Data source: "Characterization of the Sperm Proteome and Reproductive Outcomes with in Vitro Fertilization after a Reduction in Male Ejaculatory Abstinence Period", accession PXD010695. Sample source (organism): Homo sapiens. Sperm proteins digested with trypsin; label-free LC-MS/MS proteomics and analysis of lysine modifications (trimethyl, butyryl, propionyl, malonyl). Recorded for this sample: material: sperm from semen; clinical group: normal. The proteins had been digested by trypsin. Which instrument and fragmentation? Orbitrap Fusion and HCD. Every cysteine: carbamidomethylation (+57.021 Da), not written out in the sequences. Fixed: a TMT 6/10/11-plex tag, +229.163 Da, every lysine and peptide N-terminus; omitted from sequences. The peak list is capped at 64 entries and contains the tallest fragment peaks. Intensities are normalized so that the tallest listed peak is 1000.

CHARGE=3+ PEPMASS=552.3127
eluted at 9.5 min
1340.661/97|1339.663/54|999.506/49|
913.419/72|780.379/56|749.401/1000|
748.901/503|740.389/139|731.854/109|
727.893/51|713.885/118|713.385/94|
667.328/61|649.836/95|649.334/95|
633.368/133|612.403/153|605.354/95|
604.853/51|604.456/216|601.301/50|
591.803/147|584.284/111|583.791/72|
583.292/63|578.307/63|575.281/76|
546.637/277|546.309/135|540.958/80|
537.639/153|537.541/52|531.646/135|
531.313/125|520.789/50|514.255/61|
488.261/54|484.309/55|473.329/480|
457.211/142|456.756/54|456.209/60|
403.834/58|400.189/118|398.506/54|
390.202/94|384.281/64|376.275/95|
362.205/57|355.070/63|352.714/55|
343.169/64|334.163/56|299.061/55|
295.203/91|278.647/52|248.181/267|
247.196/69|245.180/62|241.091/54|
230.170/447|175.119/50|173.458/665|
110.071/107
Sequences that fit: {"CGHTNNLRPK": "very strong, 99%"}
Mods: only the fixed ones
Molecular formula: C64[13C]8H121N21[15N]2O19S
Calculated monoisotopic mass: 1653.9139 Da
Bond coverage: 8 of 9
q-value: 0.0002
Protein: Ubiquitin-ribosomal protein eL40 fusion protein (UBA52, P62987)
Observed mass: 1653.916 Da
Order taken from the database: L7-R8
Explained peaks:
- 110.07: immonium H
- 230.17: intact tag
- 334.16: b4-H2O(2+)
- 343.17: b4(2+)
- 362.21: a1
- 376.28: y1
- 390.20: b1
- 400.19: b5(2+)
- 457.21: b6(2+)
- 473.33: y2
- 546.31: p-H2O(3+)
- 546.64: p-NH3(3+)
- 583.29: b8-NH3(2+)
- 583.79: b8-NH3(2+) 13C
- 584.28: b3
- 591.80: b8(2+)
- 604.85: y8(2+)
- 612.40: y3-NH3
- 633.37: y9(2+)
- 913.42: b6